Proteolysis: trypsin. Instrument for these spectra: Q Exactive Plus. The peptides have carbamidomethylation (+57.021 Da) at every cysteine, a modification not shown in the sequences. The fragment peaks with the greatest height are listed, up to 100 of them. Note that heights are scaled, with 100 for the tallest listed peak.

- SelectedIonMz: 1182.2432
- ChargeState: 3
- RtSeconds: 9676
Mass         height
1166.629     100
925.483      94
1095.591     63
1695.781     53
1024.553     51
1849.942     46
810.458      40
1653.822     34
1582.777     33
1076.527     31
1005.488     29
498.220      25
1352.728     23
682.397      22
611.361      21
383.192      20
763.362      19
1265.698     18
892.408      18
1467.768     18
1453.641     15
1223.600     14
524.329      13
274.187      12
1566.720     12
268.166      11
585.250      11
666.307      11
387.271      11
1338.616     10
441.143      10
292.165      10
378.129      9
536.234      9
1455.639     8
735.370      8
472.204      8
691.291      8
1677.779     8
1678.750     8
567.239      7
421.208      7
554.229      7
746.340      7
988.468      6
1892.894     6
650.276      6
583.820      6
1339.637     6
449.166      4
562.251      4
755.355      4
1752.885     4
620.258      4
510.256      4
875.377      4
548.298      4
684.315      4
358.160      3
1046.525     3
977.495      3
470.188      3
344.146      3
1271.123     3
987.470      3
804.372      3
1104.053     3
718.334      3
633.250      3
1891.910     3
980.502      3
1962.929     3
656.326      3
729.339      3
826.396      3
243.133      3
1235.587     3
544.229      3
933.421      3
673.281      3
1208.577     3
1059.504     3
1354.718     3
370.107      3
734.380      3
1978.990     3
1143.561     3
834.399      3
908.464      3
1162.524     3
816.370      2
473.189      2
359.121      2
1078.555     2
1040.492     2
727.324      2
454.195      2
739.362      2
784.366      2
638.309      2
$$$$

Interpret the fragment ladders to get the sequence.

Neutral precursor mass: 3543.708 Da, from m/z 1182.2432 at charge 3+.

y series (read from the C-terminus; start 19.018, water plus a proton):
y2 274.187: +255.169 = a gap consistent with R + V
y3 387.271: +113.084 = L/I
y4 524.329: +137.058 = H
y5 611.361: +87.032 = S
y6 682.397: +71.036 = A
y7 810.458: +128.061 = Q
y8 925.483: +115.025 = D
y9 1024.553: +99.070 = V
y10 1095.591: +71.038 = A
y11 1166.629: +71.038 = A
y12 1265.698: +99.069 = V
y13 1352.728: +87.030 = S
y14 1467.768: +115.040 = D
y15 1582.777: +115.009 = D
y16 1653.822: +71.045 = A
y17 1752.885: +99.063 = V
y18 1849.942: +97.057 = P
y19 1978.990: +129.048 = E
Subtract the last y ion from the whole peptide (MH+): 1565.73 = unidentified residues

Take a proton (1.007) as the start and read the b series from the N-terminus:
b2 292.165: +291.158 = a gap consistent with K + Y
b3 421.208: +129.043 = E
b4 536.234: +115.026 = D
b5 650.276: +114.042 = N
b6 763.362: +113.086 = L/I
b7 892.408: +129.046 = E
b8 1005.488: +113.080 = L/I
b9 1076.527: +71.039 = A
b10 1223.600: +147.073 = F
b11 1338.616: +115.016 = D
b12 1453.641: +115.025 = D
b13 1566.720: +113.079 = L/I
b14 1695.781: +129.061 = E
b16 1891.910: +196.129 = a gap consistent with P + V
b17 1962.929: +71.019 = A

These singly charged ions give only part of the sequence: <gap 291.158>EDNLELAFDDLEPVADDSVAAVDQASHL<gap 255.169>. Read L as L or I.

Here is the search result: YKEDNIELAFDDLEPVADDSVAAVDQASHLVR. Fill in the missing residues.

291.158 Da is YK, whose residues add up to 291.158.
255.169 Da is VR, whose residues add up to 255.170.
Calculated mass 3543.701 Da; observed 3543.708 Da.

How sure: confident, 99%
Marked peaks: int IE at 243.133; int PVA at 268.166; y2 at 274.187; b2 at 292.165; int DDL at 344.146; int DLE at 358.160; int EDN at 359.121; int FDD at 378.129; int PVAD at 383.192; y3 at 387.271; b3 at 421.208; int AFDD at 449.166; int EDNI at 472.204; int DDLE at 473.189; int PVADD at 498.220; y4 at 524.329; b4 at 536.234; y10 2+ at 548.298; y11 2+ at 583.820; int PVADDS at 585.250; y5 at 611.361; b5-NH3 at 633.250; b5 at 650.276; y6 at 682.397; b12 2+ at 727.324; y14 2+ at 734.380; a6 at 735.370; b6-NH3 at 746.340; b6 at 763.362; y7 at 810.458; b7-NH3 at 875.377; b7 at 892.408; y8-NH3 at 908.464; y8 at 925.483; a8 at 977.495; b8-H2O at 987.470; b8-NH3 at 988.468; b8 at 1005.488; y9 at 1024.553; y20 2+ at 1046.525; b9-NH3 at 1059.504; b9 at 1076.527; y10-NH3 at 1078.555; y10 at 1095.591; y21 2+ at 1104.053; y11 at 1166.629; b10 at 1223.600; y12 at 1265.698; b11 at 1338.616; y13 at 1352.728; b12 at 1453.641; y14 at 1467.768; b13 at 1566.720; y15 at 1582.777; y16 at 1653.822; b14-H2O at 1677.779; b14-NH3 at 1678.750; b14 at 1695.781; y17 at 1752.885; y18 at 1849.942; b16 at 1891.910; b17 at 1962.929; y19 at 1978.990